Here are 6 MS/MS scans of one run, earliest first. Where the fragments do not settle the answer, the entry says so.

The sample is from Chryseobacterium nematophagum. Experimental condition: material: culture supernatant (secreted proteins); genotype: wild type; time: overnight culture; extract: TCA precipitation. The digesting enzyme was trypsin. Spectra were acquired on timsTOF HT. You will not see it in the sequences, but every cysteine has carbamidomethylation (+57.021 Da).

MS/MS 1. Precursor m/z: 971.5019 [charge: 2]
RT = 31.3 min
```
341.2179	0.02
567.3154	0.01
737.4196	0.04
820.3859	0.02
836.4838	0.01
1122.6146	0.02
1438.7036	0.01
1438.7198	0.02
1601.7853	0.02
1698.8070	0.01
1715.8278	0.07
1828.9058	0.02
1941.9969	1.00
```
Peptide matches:
- IINYSNDGTQVGLKEYK (prob. 99%)
Modified residues: none; Elemental formula: C86H136N22O29; Precursor error: +2.5 ppm; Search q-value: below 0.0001; Neutral mass: 1940.989 Da
Ion assignments: 567.3154 y4, 737.4196 y6 +GL, 836.4838 y7 +V, 1122.6146 y10 +GTQ, 1438.7198 y13 +SND, 1601.7853 y14 +Y, 1715.8278 y15 +N, 1828.9058 y16 +I, 341.2179 b3 +IIN, 820.3859 b7, 1698.8070 y15-NH3, 1941.9969 prec

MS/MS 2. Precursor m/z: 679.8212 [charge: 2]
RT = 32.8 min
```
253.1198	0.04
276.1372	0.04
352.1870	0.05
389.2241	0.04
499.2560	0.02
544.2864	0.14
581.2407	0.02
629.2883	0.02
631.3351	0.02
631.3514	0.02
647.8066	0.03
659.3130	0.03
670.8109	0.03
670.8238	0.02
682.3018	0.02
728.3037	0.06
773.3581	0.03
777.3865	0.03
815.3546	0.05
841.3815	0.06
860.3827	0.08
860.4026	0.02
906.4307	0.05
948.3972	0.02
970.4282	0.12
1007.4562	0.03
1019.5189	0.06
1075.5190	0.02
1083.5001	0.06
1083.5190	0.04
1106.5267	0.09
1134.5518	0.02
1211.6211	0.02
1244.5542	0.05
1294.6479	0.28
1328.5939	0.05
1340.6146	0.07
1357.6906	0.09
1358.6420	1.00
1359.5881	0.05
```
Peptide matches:
- M(ox)KIELFDM(ox)SGR (prob. 90%)
Modified residues: oxidation on M1 and oxidation on M8; Elemental formula: C57H95N15O19S2; Precursor error: -6.7 ppm; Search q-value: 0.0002; Neutral mass: 1357.628 Da
Ion assignments: 581.2407 y5, 728.3037 y6 +F, 841.3815 y7 +L, 970.4282 y8 +E, 1083.5190 y9 +I, 1211.6211 y10 +K, 276.1372 b2 +M(ox)K, 389.2241 b3 +I, 631.3514 b5 +EL, 906.4307 y8-CH4SO, 1019.5189 y9-CH4SO, 670.8238 prec-H2O++, 1358.6420 prec

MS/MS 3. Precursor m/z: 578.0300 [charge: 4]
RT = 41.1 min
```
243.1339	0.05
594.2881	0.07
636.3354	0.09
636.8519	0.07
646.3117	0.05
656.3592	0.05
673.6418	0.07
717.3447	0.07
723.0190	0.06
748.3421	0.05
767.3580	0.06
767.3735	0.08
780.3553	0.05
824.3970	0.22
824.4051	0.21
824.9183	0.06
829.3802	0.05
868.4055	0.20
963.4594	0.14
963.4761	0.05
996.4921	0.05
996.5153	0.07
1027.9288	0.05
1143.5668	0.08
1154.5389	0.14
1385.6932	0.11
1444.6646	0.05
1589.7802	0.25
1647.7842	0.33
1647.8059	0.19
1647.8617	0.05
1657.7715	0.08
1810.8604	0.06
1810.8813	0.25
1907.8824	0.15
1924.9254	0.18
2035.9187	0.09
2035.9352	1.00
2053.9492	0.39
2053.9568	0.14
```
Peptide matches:
- AAIENYGGFDKFKTDFSEAAK (prob. 99%)
Modified residues: none; Elemental formula: C105H153N25O34; Precursor error: -4.4 ppm; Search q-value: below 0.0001; Neutral mass: 2308.091 Da
Ion assignments: 767.3580 y7, 868.4055 y8 +T, 996.4921 y9 +K, 1143.5668 y10 +F, 636.3354 y11++ +K, 767.3735 y13++ +FD, 1647.8059 y15 +GG, 824.4051 y15++, 1810.8604 y16 +Y, 1924.9254 y17 +N, 2053.9492 y18 +E, 723.0190 y19+++ +I, 1657.7715 b15, 1907.8824 y17-NH3, 2035.9352 y18-H2O, 243.1339 int(IE)

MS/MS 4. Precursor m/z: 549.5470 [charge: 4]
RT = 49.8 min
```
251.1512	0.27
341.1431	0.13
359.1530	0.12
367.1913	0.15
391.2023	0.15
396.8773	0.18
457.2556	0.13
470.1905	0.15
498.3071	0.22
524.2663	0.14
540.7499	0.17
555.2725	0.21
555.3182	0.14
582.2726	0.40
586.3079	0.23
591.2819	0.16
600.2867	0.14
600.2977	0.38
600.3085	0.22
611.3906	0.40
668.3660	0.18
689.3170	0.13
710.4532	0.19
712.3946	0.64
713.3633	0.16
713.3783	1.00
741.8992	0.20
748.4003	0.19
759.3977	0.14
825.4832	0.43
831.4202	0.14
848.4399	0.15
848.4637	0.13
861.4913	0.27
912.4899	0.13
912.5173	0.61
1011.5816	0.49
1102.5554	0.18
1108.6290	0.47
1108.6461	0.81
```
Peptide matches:
- KDDIQLYPNPVSDVLHITK (prob. 99%)
Modified residues: none; Elemental formula: C99H159N25O31; Precursor error: -2.0 ppm; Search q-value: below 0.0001; Species: Chryseobacterium nematophagum; Neutral mass: 2194.159 Da
Ion assignments: 498.3071 y4, 611.3906 y5 +L, 710.4532 y6 +V, 825.4832 y7 +D, 912.5173 y8 +S, 1011.5816 y9 +V, 1108.6290 y10 +P, 741.8992 y13++ +YPN, 359.1530 b3 +KDD, 600.2977 b5 +IQ, 713.3783 b6 +L, 341.1431 b3-H2O, 251.1512 int(LH)

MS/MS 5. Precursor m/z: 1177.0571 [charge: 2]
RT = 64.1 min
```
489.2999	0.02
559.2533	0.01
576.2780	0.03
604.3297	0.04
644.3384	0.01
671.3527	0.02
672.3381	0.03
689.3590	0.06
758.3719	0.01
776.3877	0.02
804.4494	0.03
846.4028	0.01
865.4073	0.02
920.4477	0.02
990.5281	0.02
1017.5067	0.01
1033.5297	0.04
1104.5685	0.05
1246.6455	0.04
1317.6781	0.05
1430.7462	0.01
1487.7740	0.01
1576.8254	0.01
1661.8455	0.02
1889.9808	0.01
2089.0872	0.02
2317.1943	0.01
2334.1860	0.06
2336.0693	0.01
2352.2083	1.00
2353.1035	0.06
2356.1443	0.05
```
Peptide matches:
- NVFEDFIAAGEYLQSNGYTSK (prob. 60%)
- another sequence or form (prob. 40%)
Neutral mass: 2352.100 Da
Ion assignments: 865.4073 b7, 2353.1035 prec
Probably mixed in: FNSINISSGIAAANWSIDTGALK, charge 2, m/z 1175.61; its peaks: 489.2999 y5, 576.2780 b5, 604.3297 y6, 689.3590 b6, 804.4494 y8, 920.4477 b9, 990.5281 y9, 1033.5297 b10, 1104.5685 b11, 1246.6455 b13, 1317.6781 y13, 1661.8455 y17, 2089.0872 y21

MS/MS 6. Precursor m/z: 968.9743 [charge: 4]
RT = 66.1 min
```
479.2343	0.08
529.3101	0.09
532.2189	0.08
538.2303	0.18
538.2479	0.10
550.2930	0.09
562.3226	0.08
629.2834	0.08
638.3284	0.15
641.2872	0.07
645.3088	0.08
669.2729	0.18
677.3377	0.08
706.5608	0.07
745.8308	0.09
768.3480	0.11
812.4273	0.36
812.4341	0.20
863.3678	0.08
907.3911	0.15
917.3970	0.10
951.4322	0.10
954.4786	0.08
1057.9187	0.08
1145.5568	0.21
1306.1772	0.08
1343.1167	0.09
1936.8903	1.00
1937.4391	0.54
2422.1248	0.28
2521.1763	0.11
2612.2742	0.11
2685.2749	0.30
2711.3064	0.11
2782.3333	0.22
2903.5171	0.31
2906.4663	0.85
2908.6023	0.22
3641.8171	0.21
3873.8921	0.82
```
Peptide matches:
- MTGNQLFDAIATGVYTMDQHGAVVYIYTPADEPKR (prob. 90%)
Modified residues: none; Elemental formula: C172H262N44O54S2; Precursor error: +3.4 ppm; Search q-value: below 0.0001; Species: Chryseobacterium nematophagum; Neutral mass: 3871.868 Da
Ion assignments: 529.3101 y4, 812.4273 y7 +PAD, 2711.3064 y24, 2782.3333 y25 +A, 532.2189 b5, 645.3088 b6 +L, 907.3911 b8 +FD, 2422.1248 b23, 2521.1763 b24 +V